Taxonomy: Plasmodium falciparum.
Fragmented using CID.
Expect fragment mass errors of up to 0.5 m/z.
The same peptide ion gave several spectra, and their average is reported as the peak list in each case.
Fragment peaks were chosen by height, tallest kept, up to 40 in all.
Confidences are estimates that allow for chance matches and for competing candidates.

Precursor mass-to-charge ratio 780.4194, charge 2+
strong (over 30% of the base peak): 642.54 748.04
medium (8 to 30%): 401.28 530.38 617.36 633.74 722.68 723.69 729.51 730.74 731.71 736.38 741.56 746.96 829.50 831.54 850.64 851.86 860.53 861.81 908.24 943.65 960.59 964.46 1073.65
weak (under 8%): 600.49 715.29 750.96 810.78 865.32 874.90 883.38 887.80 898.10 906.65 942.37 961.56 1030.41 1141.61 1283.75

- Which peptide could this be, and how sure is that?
  YLPIIETLSEPER
Conf.: 0.99

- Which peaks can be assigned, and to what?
  y3: 401.28
y4: 530.38
b5: 600.49
y5: 617.36
y11++: 642.54
b6: 729.51
y7: 831.54
b8: 943.65
y8: 960.59
y8 13C: 961.56
y9: 1073.65
b10-H2O: 1141.61
y11: 1283.75

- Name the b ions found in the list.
  b5, b6 and b8.